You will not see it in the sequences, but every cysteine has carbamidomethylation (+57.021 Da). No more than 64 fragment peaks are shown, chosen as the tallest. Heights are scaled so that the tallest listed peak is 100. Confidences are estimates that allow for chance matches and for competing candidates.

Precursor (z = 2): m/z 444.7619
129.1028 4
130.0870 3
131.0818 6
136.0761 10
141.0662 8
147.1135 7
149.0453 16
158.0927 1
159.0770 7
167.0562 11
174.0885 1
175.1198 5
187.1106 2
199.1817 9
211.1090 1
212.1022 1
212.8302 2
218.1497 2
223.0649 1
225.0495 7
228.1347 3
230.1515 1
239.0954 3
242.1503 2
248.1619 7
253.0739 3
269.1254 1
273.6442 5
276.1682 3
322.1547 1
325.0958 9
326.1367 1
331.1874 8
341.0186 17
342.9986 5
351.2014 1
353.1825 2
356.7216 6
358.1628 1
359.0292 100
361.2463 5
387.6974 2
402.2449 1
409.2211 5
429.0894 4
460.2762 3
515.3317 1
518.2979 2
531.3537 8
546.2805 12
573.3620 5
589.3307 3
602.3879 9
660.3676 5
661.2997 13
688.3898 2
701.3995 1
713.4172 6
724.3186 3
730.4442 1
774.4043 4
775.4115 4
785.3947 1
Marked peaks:
y_1 147.11
y_2 248.16
y_3 361.25
y_5 531.35
y_6 602.39
y_7 730.44
b_2 159.08
y_1-18 129.10
y_1-17 130.09
y_2-18 230.15
y_7-17 713.42
y_7-18^2+ 356.72
b_2-18 141.07
b_3-18 269.13
a_2 131.08
Peptide candidates: {"GTQAGLLTK": 0.99}
Modifications: none
Molecular formula: C38H69N11O13
Calculated mass: 887.5076 Da
Share of listed intensity explained: 21%
Bonds covered: 6 of 8
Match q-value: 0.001
Order not shown by the fragments: G1-T2, G5-L6

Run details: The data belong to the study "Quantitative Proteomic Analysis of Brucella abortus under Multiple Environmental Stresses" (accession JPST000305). The biological source of the sample is Brucella abortus. Experimental condition: strain: 104-M; material: cells. Proteins were subjected to digestion with trypsin. MS used: Q Exactive.